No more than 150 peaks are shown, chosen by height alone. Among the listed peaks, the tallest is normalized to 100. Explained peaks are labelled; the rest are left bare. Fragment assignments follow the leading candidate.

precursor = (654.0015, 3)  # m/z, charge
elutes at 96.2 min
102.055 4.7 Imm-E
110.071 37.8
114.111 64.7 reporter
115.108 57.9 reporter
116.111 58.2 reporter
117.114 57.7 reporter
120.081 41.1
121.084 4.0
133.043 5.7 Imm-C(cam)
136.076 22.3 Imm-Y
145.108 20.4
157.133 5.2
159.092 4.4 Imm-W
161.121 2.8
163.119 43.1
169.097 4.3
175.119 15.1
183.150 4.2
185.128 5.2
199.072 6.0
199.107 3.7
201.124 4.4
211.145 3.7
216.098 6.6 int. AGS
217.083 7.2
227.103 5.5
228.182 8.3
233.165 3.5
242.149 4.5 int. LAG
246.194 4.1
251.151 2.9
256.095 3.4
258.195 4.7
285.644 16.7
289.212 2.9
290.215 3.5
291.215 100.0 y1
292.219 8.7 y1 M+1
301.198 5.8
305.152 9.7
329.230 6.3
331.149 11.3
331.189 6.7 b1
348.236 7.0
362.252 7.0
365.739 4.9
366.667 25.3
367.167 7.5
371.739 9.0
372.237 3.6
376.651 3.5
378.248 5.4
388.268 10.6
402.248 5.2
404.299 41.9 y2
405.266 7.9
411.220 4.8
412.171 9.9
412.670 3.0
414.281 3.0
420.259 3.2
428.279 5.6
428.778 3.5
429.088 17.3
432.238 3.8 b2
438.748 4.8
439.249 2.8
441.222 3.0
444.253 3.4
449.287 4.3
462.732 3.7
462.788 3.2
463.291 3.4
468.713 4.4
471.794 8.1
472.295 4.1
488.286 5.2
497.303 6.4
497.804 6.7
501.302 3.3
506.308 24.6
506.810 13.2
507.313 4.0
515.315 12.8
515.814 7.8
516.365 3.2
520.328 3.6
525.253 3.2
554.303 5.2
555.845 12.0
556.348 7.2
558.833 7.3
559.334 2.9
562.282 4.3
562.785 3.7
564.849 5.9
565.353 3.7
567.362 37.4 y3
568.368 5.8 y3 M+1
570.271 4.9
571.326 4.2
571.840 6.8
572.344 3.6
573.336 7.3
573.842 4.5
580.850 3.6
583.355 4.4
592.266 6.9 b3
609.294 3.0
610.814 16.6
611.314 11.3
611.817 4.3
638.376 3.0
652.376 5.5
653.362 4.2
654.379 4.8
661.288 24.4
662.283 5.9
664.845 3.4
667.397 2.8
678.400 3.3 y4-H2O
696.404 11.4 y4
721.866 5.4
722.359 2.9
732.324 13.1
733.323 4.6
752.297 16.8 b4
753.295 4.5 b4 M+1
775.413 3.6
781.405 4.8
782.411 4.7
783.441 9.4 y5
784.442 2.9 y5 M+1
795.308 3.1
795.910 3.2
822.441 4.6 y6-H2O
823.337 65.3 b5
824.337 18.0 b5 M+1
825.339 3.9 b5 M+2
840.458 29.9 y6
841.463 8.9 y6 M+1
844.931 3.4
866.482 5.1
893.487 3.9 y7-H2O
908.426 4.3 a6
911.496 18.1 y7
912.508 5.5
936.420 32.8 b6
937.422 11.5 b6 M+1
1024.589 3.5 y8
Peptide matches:
* (itraq4)-WTC(cam)C(cam)ALLAGSEYLK(itraq4) (99%)
Modifications: an iTRAQ 4-plex tag on the N-terminus, carbamidomethylation on C3, carbamidomethylation on C4 and an iTRAQ 4-plex tag on K14
Formula: C82[13C]6H138N20[15N]2O24S2
Theoretical neutral mass: 1958.9838 Da
Precursor error: -0.6 ppm
Backbone bonds with an ion: 13 of 13
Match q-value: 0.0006
Protein's organism: Homo sapiens

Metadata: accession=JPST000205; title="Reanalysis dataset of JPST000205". This one is from Homo sapiens. The sample: strain: HCT116; material: cells; health: colorectal cancer; itraq mix: metastatic clone (116, 117) vs non-metastatic parent clone (114, 115). enzyme=trypsin. The spectra were recorded on LTQ Orbitrap Velos.